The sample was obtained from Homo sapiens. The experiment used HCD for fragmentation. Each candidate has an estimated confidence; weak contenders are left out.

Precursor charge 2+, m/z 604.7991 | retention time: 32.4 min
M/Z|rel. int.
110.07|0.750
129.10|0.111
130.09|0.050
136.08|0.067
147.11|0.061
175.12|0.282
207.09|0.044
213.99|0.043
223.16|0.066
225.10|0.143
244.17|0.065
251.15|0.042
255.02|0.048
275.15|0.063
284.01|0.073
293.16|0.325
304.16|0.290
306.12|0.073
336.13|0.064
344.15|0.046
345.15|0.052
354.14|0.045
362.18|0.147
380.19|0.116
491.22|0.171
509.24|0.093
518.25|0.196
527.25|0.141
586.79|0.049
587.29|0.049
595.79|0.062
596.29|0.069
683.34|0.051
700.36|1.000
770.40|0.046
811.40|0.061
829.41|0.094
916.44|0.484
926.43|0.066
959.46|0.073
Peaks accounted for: 175.12 (y(1)), 304.16 (y(2)), 700.36 (y(6)), 829.41 (y(7)), 916.44 (y(8)), 527.25 (y(9)(2+)), 293.16 (b(2)), 380.19 (b(3)), 509.24 (b(4)), 683.34 (y(6)-17), 811.40 (y(7)-18), 518.25 (y(9)-18(2+)), 275.15 (b(2)-18), 362.18 (b(3)-18), 491.22 (b(4)-18), 595.79 (prec-18(2+)), 207.09 (int HS-18), 225.10 (int HS), 336.13 (int HSE-18), 354.14 (int HSE), 110.07 (Imm-H), 596.29 (prec-18(2+)+i)
Best match: [Acetyl]-LHSEPGLEER (0.99)
Modified residues: acetylation on the N-terminus; Chemical formula: C51H81N15O19; Theoretical neutral mass: 1207.5833 Da; Precursor error: +0.3 ppm; Explained intensity: 81%; Backbone bonds with an ion: 6 of 9; Source protein: Mitochondrial assembly of ribosomal large subunit protein 1 (MALSU1, Q96EH3); Position in protein: 61-70; Residues whose order the peaks leave open: P5-E8